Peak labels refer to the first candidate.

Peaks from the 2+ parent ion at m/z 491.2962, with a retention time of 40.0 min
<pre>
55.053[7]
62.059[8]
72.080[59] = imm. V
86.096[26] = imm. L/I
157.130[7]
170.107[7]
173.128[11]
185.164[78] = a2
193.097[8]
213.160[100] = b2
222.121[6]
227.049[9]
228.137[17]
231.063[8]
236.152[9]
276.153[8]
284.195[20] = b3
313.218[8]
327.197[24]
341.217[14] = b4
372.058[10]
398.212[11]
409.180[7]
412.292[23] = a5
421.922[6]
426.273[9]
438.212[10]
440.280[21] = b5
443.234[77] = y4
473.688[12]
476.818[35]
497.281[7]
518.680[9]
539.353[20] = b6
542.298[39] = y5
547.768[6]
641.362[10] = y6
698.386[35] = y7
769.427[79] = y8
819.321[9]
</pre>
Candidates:
  VLAGVVPGNR - 99%
Chemical formula: C43H76N14O12 | Calculated monoisotopic mass: 980.5767 Da | Error: +1.2 ppm | Explained intensity: 69% | Backbone bonds with an ion: 5 of 9 | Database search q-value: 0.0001 | From protein: DUF368 domain-containing protein (HFX_1593, I3R4Y9) | Location: 63-72 | Taxon: Haloferax mediterranei

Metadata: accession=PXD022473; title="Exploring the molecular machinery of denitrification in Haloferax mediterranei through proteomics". This sample is of Haloferax mediterranei ATCC 33500 origin. The sample: strain: R-4 (ATCC 33500); material: membrane fraction (detergent micelles); genotype: wild type; treatment: anaerobic with 50 mM nitrate (denitrifying); time: 6 days anaerobic incubation; medium: 20% salt water with 0.5% yeast extract; extract: Triton X-100 solubilised membrane proteins; method: reversed-phase peptide LC, positive ESI QTOF, Auto MS/MS. Protein cleavage by trypsin. How were the ions fragmented? By CID.